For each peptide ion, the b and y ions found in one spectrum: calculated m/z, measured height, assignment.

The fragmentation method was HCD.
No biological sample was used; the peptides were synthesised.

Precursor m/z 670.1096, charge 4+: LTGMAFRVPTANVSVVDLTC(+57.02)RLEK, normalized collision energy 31
147.113 35 y1
215.139 92 b2
272.160 28 b3
276.155 8 y2
353.189 3 y5²⁺
389.239 4 y3
460.255 20 y7²⁺
474.238 1 b5
517.769 13 y8²⁺
535.287 1 y14³⁺
545.341 4 y4
567.303 34 y9²⁺
573.310 14 b11²⁺
601.321 12 y16³⁺
616.837 21 y10²⁺
630.332 3 b12²⁺
634.344 6 y17³⁺
660.353 36 y11²⁺
679.866 1 b13²⁺
686.377 1 y18³⁺
705.371 21 y5
709.887 6 y12²⁺
723.382 1 b14²⁺
735.400 9 y19³⁺
759.079 13 y20³⁺
766.909 8 y13²⁺
777.408 6 b7
802.427 10 y14²⁺
806.419 41 y6
821.766 100 y22³⁺
844.442 7 b23³⁺
852.951 10 y15²⁺
855.449 44 y23³⁺
879.964 2 b17²⁺
901.477 12 y16²⁺
919.503 28 y7
951.012 2 y17²⁺
987.030 1 b19²⁺
1029.062 1 y18²⁺
1034.530 85 y8
1067.045 1 b20²⁺
1102.596 1 y19²⁺
1133.598 48 y9
1138.115 2 y20²⁺
1145.096 1 b21²⁺
1145.614 10 b11
1232.667 29 y10
1319.699 32 y11
1418.767 1 y12
1704.895 1 y15

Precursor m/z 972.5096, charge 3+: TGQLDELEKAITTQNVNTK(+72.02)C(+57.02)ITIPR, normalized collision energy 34
175.119 37 y1
272.172 100 y2
385.256 21 y3
486.303 19 y4
599.388 8 y5

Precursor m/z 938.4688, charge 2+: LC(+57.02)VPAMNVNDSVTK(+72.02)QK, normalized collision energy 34
147.113 12 y1
275.171 11 y2
373.190 4 b3
475.287 21 y3
576.335 52 y4
675.404 8 y5
752.377 33 y13²⁺
762.436 35 y6
801.911 6 y14²⁺
877.463 24 y7
991.505 57 y8
1090.574 26 y9
1204.617 41 y10
1335.657 31 y11
1406.694 15 y12
1503.747 100 y13
1602.816 11 y14

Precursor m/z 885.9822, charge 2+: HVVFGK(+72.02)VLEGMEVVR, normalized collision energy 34
175.119 27 y1
237.135 67 b2
274.187 2 y2
336.203 25 b3
373.256 6 y3
483.271 6 b4
502.298 2 y4
690.360 18 y6
740.409 7 b6
819.403 10 y7
839.477 6 b7
932.487 21 y8
952.561 2 b8
1031.555 20 y9
1231.672 12 y10
1288.693 39 y11
1435.761 60 y12
1534.830 100 y13
1633.898 15 y14

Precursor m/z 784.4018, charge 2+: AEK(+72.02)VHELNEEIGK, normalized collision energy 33
147.113 39 y1
201.087 11 b2
204.134 88 y2
317.218 35 y3
401.203 100 b3
446.261 9 y4
497.254 4 b8²⁺
500.271 10 b4
534.770 21 y9²⁺
561.775 7 b9²⁺
575.304 8 y5
584.304 5 y10²⁺
637.330 20 b5
684.362 13 y11²⁺
689.346 16 y6
766.373 35 b6
802.430 16 y7
879.457 23 b7
931.473 28 y8
993.500 18 b8
1068.532 59 y9
1122.543 62 b9
1167.600 23 y10
1251.585 49 b10
1364.669 14 b11
1421.691 5 b12

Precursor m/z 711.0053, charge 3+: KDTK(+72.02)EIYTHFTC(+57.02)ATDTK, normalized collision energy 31
147.113 23 y1
173.092 24 b3²⁺
244.129 12 b2
248.160 100 y2
345.177 3 b3
363.187 8 y3
394.213 1 b6²⁺
464.235 4 y4
475.745 4 b7²⁺
526.269 1 b8²⁺
535.272 2 y5
545.293 1 b4
594.798 8 b9²⁺
668.333 4 b10²⁺
672.798 1 y11²⁺
674.336 6 b5
695.303 2 y6
718.856 4 b11²⁺
798.872 1 b12²⁺
884.914 3 b14²⁺
992.951 4 b16²⁺
1051.531 9 b8
1188.589 4 b9
1344.589 1 y11

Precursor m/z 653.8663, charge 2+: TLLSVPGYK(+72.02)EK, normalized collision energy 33
147.113 3 y1
215.139 41 b2
276.155 1 y2
328.223 8 b3
397.208 6 y6²⁺
415.255 4 b4
446.742 1 y7²⁺
476.271 9 y3
490.258 4 y8²⁺
514.324 1 b5
639.335 4 y4
696.356 5 y5
793.409 100 y6
892.477 7 y7
979.509 14 y8
1031.577 1 b9
1092.594 12 y9
1160.620 1 b10

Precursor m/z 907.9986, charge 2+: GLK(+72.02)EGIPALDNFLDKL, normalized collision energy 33
171.113 6 b2
260.197 5 y2
371.229 31 b3
375.224 5 y3
488.308 4 y4
500.271 8 b4
557.293 10 b5
573.314 1 y10²⁺
635.376 5 y5
670.377 5 b6
749.419 11 y6
838.467 1 b8
864.446 8 y7
977.530 6 y8
1048.567 3 y9
1145.620 100 y10
1258.704 3 y11
1315.726 14 y12
1444.768 8 y13

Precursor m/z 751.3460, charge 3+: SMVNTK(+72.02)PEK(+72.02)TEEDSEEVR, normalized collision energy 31
175.119 56 y1
202.119 1 y3²⁺
219.080 100 b2
266.640 1 y4²⁺
274.187 53 y2
318.148 25 b3
403.230 24 y3
432.191 19 y7²⁺
432.191 19 b4
480.229 4 b8²⁺
532.273 24 y4
533.239 31 b5
580.287 41 b9²⁺
619.305 69 y5
647.294 9 y10²⁺
711.815 1 y11²⁺
760.342 85 y12²⁺
830.408 2 b7
860.400 20 y13²⁺
860.883 5 b14²⁺
863.374 80 y7
959.450 7 b8
992.417 76 y8
1039.459 5 b17²⁺
1093.464 92 y9
1159.566 22 b9
1293.580 36 y10
1422.623 5 y11
1519.676 10 y12
1720.758 1 b14

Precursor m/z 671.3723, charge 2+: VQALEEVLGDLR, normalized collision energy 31
175.119 11 y1
228.134 89 b2
288.203 62 y2
299.171 62 b3
412.255 7 b4
460.251 20 y4
541.298 3 b5
573.336 25 y5
621.838 2 y11²⁺
670.341 4 b6
672.404 24 y6
769.409 1 b7
801.446 32 y7
882.493 3 b8
930.489 70 y8
1043.573 34 y9
1054.542 1 b10
1114.610 100 y10
1242.669 1 y11

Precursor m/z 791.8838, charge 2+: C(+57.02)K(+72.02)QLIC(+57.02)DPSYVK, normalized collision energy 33
147.113 14 y1
246.181 11 y2
409.245 7 y3
496.277 5 y4
593.329 100 y5
708.356 16 y6